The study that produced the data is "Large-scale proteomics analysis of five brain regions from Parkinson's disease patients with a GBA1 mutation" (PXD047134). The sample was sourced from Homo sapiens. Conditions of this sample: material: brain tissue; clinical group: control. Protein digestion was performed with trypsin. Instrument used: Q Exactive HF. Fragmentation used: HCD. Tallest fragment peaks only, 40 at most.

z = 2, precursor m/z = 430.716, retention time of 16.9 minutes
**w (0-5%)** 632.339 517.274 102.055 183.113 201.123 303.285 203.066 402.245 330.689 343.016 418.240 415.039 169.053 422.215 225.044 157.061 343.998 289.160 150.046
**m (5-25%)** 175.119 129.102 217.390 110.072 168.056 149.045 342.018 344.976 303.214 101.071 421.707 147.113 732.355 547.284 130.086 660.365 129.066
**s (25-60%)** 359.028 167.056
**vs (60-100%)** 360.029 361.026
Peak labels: y1 +R = 175.119, y2 +N = 289.160, y3 +L = 402.245, y4 +D = 517.274, y6 +SQ = 732.355, a1 = 101.071, prec-H2O^2 = 421.707
Putative peptide: QSQDLNR
Estimated probability: 0.90
Alternatives: nothing close
PTMs: none
Molecular formula: C33H57N13O14
Monoisotopic mass: 859.4148 Da
Backbone bonds with an ion: 5 of 6
Protein match: Mitochondrial fission regulator 1-like (MTFR1L, Q9H019)
Protein's organism: Homo sapiens
Order not fixed by the main ion series: S2-Q3